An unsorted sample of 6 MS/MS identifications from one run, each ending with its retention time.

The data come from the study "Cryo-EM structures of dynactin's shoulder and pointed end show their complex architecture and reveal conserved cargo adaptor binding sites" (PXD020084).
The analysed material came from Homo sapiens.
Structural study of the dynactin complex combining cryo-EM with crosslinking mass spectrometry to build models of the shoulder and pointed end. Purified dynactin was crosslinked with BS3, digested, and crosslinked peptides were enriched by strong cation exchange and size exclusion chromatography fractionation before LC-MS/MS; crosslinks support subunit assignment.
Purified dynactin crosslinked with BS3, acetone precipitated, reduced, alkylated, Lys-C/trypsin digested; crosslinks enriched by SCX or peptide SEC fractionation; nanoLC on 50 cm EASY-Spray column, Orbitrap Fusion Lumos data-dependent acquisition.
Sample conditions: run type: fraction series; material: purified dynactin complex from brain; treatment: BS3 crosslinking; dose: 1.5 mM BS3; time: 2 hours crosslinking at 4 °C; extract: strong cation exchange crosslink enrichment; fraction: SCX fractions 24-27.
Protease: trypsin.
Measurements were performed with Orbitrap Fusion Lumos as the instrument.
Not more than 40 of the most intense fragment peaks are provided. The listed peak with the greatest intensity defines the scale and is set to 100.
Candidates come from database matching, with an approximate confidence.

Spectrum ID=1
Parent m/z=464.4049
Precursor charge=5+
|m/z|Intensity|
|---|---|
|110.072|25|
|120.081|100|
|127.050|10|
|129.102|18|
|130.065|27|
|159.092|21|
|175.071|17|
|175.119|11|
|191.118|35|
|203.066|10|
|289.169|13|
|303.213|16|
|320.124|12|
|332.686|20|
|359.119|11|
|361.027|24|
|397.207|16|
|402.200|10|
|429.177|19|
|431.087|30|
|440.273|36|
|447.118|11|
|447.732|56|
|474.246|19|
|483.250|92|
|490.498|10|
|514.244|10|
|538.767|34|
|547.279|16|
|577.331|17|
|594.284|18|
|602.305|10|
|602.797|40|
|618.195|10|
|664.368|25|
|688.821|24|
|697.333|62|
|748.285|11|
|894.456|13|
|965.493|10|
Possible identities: {"DSC(+57.02)SWAAFGDQQATESHHRK": "99%"}
Peak assignments: imm H 110.072, imm F 120.081, y1-H2O 129.102, imm W 159.092, a2 175.071, b2 203.066, y4(2+) 289.169, y2 303.213, int FGD 320.124, y5(2+) 332.686, y6(2+) 397.207, y3 440.273, y7(2+) 447.732, y8-H2O(2+) 474.246, y8(2+) 483.250, y13(3+) 514.244, y9-NH3(2+) 538.767, y9(2+) 547.279, y4 577.331, y10-H2O(2+) 602.305, y10-NH3(2+) 602.797, b5-H2O 618.195, y5 664.368, y12-NH3(2+) 688.821, y12(2+) 697.333, y7 894.456, y8 965.493
RT: 26.1 min

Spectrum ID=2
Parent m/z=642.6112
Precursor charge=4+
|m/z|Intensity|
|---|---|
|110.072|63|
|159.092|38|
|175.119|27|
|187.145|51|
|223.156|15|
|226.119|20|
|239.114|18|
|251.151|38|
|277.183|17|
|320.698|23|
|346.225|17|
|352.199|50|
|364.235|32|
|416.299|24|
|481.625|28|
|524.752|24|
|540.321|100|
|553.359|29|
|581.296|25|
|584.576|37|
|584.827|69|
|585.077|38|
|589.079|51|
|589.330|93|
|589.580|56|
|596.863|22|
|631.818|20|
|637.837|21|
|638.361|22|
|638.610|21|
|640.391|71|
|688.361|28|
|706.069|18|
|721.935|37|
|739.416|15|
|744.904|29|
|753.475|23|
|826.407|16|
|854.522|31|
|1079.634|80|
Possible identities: {"TLHTTASNWLHLIPQTLSHLKR": "99%"}
Peak assignments: imm H 110.072, imm W 159.092, y1 175.119, a2 187.145, int LH-CO 223.156, int PQ 226.119, int HT 239.114, int LH 251.151, y4(2+) 277.183, y5(2+) 320.698, b3 352.199, int LHL 364.235, y3 416.299, y12(3+) 481.625, y9(2+) 540.321, y4 553.359, y20(4+) 589.079, y20(4+) iso1 589.330, y20(4+) iso2 589.580, y10(2+) 596.863, b11(2+) 631.818, precursor-NH3(4+) 638.361, precursor-NH3(4+) iso1 638.610, y5 640.391, b12(2+) 688.361, y12(2+) 721.935, y19(3+) 739.416, b13(2+) 744.904, y6 753.475, b8 826.407, y7 854.522, y9 1079.634
RT: 50.6 min

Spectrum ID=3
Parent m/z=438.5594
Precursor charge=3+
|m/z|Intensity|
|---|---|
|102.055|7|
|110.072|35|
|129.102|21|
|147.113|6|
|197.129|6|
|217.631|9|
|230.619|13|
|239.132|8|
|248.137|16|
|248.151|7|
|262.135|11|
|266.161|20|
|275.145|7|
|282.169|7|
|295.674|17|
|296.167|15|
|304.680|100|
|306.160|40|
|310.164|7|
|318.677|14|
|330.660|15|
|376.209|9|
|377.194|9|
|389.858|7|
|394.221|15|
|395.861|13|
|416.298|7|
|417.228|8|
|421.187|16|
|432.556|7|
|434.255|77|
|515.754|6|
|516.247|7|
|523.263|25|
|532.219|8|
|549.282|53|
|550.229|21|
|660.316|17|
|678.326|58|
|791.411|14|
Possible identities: {"HKQELEDMRK": "99%"}
Peak assignments: imm E 102.055, imm H 110.072, y1-H2O 129.102, y1 147.113, y3(2+) 217.631, b2-H2O 248.151, b4(2+) 262.135, b2 266.161, y4(2+) 275.145, b5-NH3(2+) 310.164, b5(2+) 318.677, y5-H2O(2+) 330.660, b3-H2O 376.209, b3-NH3 377.194, b3 394.221, y3-NH3 417.228, precursor-H2O(3+) 432.556, y3 434.255, y8-H2O(2+) 515.754, y8-NH3(2+) 516.247, b4 523.263, int EDMR 532.219, y4 549.282, y5-H2O 660.316, y5 678.326, y6 791.411
RT: 16.3 min

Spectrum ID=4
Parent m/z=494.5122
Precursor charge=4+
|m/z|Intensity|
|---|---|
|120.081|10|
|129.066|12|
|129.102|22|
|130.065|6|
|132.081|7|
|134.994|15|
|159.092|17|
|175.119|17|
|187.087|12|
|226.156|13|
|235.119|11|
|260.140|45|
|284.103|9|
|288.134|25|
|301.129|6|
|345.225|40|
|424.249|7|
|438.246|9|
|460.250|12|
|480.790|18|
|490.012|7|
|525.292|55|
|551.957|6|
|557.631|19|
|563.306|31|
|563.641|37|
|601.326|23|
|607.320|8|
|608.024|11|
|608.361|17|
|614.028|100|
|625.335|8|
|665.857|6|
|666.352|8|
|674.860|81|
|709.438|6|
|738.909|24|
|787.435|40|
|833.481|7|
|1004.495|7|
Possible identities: {"TWNPKFTLRSHFDGIR": "99%"}
Peak assignments: imm F 120.081, imm W 159.092, y1 175.119, int PK 226.156, a2 260.140, b2 288.134, int WN 301.129, y3 345.225, y4 460.250, precursor-H2O(4+) 490.012, y13(3+) 525.292, y14(3+) 563.306, y14(3+) iso1 563.641, y10(2+) 601.326, y5 607.320, y15(3+) 625.335, y11-H2O(2+) 665.857, y11-NH3(2+) 666.352, y11(2+) 674.860, y12(2+) 738.909, y13(2+) 787.435
RT: 37.1 min

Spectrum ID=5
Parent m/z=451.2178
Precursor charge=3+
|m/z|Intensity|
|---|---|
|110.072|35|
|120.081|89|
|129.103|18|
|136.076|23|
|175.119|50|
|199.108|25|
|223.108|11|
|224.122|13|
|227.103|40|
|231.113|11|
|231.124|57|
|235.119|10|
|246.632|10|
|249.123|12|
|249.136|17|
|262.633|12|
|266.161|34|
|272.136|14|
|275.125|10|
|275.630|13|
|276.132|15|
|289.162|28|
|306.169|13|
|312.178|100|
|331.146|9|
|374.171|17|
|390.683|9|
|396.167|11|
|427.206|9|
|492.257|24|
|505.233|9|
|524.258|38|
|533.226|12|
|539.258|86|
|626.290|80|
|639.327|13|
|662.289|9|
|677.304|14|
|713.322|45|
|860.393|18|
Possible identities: {"KHPEFSSSYNR": "99%"}
Peak assignments: imm H 110.072, imm F 120.081, imm Y 136.076, y1 175.119, int PE-CO 199.108, int PE 227.103, int HP 235.119, b4(2+) 246.632, b2-NH3 249.136, b2 266.161, y2-NH3 272.136, y2 289.162, int PEF 374.171, b4 492.257, y4 539.258, y5 626.290, b5 639.327, y6 713.322, y7 860.393
RT: 19.0 min

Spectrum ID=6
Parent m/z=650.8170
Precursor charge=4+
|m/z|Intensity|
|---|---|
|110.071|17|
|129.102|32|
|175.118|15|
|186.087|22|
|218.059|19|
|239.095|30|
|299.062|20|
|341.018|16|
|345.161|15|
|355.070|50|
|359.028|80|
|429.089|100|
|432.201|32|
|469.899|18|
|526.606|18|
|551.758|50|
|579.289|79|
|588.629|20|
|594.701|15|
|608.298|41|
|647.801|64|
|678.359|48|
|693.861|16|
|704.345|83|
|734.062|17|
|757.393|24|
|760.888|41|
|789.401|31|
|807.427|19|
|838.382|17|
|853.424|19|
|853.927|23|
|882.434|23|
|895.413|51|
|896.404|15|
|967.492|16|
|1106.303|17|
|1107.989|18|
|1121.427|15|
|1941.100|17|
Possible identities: {"NM(+15.99)RRDPLHEELLGQGC(+57.02)VFQER": "99%"}
Peak assignments: imm H 110.071, y1 175.118, int GQ 186.087, int GC(+57.02) 218.059, b5(2+) 345.161, b10(3+) 432.201, b11(3+) 469.899, b13(3+) 526.606, y4 579.289, b10(2+) 647.801, y5 678.359, b11(2+) 704.345, b12(2+) 760.888, b13(2+) 789.401, y6 838.382, b14(2+) 853.424, b14(2+) iso1 853.927, b7-NH3 882.434, y7 895.413
RT: 37.8 min